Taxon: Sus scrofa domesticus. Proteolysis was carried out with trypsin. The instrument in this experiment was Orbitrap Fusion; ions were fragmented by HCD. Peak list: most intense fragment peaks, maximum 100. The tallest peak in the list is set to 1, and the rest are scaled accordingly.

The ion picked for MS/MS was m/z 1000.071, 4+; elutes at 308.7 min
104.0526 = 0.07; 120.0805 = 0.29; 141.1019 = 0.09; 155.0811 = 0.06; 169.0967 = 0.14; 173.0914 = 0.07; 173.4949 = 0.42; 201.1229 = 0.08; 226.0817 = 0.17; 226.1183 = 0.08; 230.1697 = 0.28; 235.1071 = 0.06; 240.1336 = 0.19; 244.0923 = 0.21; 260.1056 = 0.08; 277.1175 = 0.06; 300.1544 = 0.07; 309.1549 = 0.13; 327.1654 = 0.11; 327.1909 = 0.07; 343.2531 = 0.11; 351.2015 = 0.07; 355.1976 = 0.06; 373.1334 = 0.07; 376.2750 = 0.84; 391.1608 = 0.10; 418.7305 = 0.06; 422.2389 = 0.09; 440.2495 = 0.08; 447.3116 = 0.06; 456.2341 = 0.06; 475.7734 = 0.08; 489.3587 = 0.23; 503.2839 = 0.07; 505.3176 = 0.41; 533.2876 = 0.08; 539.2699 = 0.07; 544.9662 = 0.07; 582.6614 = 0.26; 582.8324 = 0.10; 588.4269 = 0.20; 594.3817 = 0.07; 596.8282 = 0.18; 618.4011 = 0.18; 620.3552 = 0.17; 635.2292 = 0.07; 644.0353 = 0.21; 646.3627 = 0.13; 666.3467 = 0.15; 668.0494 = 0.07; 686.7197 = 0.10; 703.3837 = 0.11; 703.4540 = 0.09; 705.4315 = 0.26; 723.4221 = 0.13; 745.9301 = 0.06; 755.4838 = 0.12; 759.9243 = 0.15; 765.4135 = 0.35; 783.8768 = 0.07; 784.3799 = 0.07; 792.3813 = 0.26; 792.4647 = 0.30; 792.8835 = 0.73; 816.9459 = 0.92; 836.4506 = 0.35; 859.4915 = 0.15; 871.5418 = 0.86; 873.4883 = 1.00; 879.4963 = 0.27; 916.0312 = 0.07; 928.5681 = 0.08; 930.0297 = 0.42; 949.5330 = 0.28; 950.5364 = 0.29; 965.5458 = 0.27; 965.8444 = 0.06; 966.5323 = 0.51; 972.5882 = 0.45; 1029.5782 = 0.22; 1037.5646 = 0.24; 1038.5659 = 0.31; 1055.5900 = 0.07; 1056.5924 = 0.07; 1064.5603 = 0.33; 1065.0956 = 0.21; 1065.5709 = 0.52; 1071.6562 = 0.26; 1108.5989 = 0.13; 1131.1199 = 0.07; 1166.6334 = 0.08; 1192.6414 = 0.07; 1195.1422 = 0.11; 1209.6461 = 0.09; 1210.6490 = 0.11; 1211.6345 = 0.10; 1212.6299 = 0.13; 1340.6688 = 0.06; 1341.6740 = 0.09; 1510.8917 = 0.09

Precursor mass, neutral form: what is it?
3996.255 Da, which is the difference m/z − 1.00728 multiplied by 4.

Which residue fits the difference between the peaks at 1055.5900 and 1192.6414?
The interval measures 137.0514 and matches histidine (H), residue mass 137.0589.

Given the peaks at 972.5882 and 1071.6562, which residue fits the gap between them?
A residue mass of 99.0684, that of valine (V), matches the observed gap of 99.0680.

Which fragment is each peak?
mz,ion
376.2750,y1
489.3587,y2
588.4269,y3
703.4540,y4
871.5418,y6
972.5882,y7
1071.6562,y8
1510.8917,y13
343.2531,b1
755.4838,b5
1055.5900,b8
1192.6414,b9
596.8282,b9^2
646.3627,b10^2
703.3837,b12^2
759.9243,b13^2
816.9459,b14^2
873.4883,b15^2
930.0297,b16^2
965.5458,b17^2
1029.5782,b19^2
1065.0956,b20^2
1056.5924,b20-17^2
141.1019,PA-28 internal
169.0967,PA internal
201.1229,SL internal
226.0817,EN-18 internal
240.1336,PAA internal
244.0923,EN internal
260.1056,GAM internal
300.1544,LAD internal
327.1654,PAAS internal
440.2495,PAASL internal
104.0526,imm. M
230.1697,whole tag

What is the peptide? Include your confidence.
[+229.1629]-LLLADENGHVGGLNLLAAGAMAGVPAASLVTPADVIK[+229.1629] 99%

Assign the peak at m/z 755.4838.
At m/z 755.4838: b5, corresponding to the first 5 residues (LLLAD), charge 1+.

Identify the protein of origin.
Solute carrier family 25 member 12 (SLC25A12, A0A8D1PGY1), residues 549 to 585.

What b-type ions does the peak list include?
b1, b5, b8, b9, b10, b12, b13, b14, b15, b16, b17, b19 and b20.

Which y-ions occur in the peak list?
y1, y2, y3, y4, y6, y7, y8 and y13.